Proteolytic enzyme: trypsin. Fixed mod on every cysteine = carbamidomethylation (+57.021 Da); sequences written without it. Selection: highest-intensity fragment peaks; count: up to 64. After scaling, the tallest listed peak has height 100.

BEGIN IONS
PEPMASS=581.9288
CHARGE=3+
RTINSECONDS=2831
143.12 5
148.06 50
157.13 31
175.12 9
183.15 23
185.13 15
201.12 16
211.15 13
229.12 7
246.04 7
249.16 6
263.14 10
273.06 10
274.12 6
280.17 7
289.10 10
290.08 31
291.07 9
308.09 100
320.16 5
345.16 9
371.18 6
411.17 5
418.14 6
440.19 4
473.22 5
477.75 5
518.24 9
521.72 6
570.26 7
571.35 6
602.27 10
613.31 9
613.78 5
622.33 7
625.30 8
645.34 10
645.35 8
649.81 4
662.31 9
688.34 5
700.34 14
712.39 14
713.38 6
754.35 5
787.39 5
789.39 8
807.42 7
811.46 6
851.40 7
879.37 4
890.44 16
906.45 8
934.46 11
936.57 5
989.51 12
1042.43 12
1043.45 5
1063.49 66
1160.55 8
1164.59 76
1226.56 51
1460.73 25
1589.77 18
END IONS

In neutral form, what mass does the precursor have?
Using (m/z − 1.00728) × 3, the mass is 1742.765 Da.

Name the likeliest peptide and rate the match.
#1 AICQEGKFEYPICE, 99%

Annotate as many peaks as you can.
y1: 148.06
y2: 308.09
b2: 185.13
b3: 345.16
b4: 473.22
b5: 602.27
b7: 787.39
b8: 934.46
b9: 1063.49
b10: 1226.56
b10^2: 613.78
b11^2: 662.31
y2-18: 290.08
a2: 157.13
a8: 906.45
PI-28 internal: 183.15
PI internal: 211.15
IC internal: 274.12
CQ internal: 289.10
PIC internal: 371.18
CQE internal: 418.14
FEY internal: 440.19

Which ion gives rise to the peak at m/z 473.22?
m/z 473.22 represents b4, namely the first 4 residues (AICQ), charge 1+.

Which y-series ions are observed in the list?
y1 and y2.